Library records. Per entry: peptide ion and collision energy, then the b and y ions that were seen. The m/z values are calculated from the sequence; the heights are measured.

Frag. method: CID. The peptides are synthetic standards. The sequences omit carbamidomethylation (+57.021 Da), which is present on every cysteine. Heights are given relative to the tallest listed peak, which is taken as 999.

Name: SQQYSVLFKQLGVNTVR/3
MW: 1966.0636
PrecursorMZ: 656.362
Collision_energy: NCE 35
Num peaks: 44
188.121 1 y3^2+
216.098 42 b2
245.143 1 y4^2+
274.187 6 y2
294.677 3 y5^2+
323.188 2 y6^2+
344.156 24 b3
375.235 9 y3
379.730 7 y7^2+
443.759 11 y8^2+
489.278 57 y4
507.220 24 b4
507.806 72 y9^2+
541.287 12 b9^2+
581.341 86 y10^2+
588.346 59 y5
594.252 12 b5
605.317 43 b10^2+
637.883 150 y11^2+
645.368 295 y6
661.859 6 b11^2+
687.417 27 y12^2+
690.370 21 b12^2+
693.320 16 b6
730.933 104 y13^2+
739.904 19 b13^2+
758.452 66 y7
796.925 10 b14^2+
806.404 22 b7
812.464 188 y14^2+
847.449 11 b15^2+
876.494 999 y15^2+
886.510 40 y8
896.983 7 b16^2+
940.523 3 y16^2+
953.473 30 b8
1014.605 3 y9
1081.568 10 b9
1161.674 1 y10
1209.626 8 b10
1274.758 1 y11
1322.710 1 b11
1379.732 1 b12
1478.800 1 b13

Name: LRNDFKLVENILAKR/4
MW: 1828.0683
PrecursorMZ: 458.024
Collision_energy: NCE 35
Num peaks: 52
152.111 4 y2^2+
175.119 24 y1
187.629 4 y3^2+
200.811 5 y5^3+
244.171 29 y4^2+
250.135 2 b4^2+
270.192 8 b2
296.508 1 b7^3+
300.713 7 y5^2+
303.214 22 y2
314.863 2 y8^3+
323.669 3 b5^2+
329.531 1 b8^3+
352.557 15 y9^3+
357.735 33 y6^2+
372.545 5 b9^3+
374.251 132 y3
384.235 5 b3
387.716 11 b6^2+
395.256 39 y10^3+
422.256 41 y7^2+
444.259 999 b7^2+
444.278 999 y11^3+
471.790 110 y8^2+
485.949 5 b12^3+
487.335 171 y4
493.793 11 b8^2+
499.262 420 b4
509.628 5 b13^3+
520.635 7 y13^3+
528.332 210 y9^2+
552.326 6 b14^3+
558.314 31 b9^2+
572.669 3 y14^3+
592.380 41 y10^2+
600.419 19 y5
615.336 59 b10^2+
646.331 63 b5
671.878 87 b11^2+
714.462 16 y6
723.427 1 y12^2+
728.420 5 b12^2+
763.938 2 b13^2+
774.426 17 b6
843.505 9 y7
858.499 1 y14^2+
887.510 1 b7
942.573 1 y8
986.578 1 b8
1055.657 1 y9
1115.621 1 b9
1229.664 1 b10

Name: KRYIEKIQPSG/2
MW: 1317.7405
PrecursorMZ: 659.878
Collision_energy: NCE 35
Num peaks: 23
260.124 339 y3
285.203 30 b2
315.184 5 y6^2+
379.706 14 y7^2+
388.183 40 y4
436.248 10 y8^2+
448.267 20 b3
501.267 35 y5
530.319 275 b8^2+
561.351 49 b4
578.846 178 b9^2+
595.830 66 y10^2+
622.362 173 b10^2+
629.362 108 y6
690.393 126 b5
758.404 18 y7
818.488 148 b6
871.488 18 y8
931.572 330 b7
1034.552 43 y9
1059.631 999 b8
1156.684 3 b9
1190.653 5 y10

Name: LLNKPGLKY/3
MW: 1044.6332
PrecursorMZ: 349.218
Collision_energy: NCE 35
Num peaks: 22
182.081 39 y1
212.134 1 y3^2+
227.175 100 b2
235.160 4 b4^2+
283.687 5 b5^2+
289.171 24 y5^2+
310.176 9 y2
312.197 4 b6^2+
341.218 48 b3
353.218 2 y6^2+
368.739 1 b7^2+
410.240 999 y7^2+
423.260 5 y3
466.782 391 y8^2+
469.313 5 b4
480.282 14 y4
566.366 2 b5
577.334 62 y5
623.388 2 b6
705.429 3 y6
736.472 1 b7
819.472 1 y7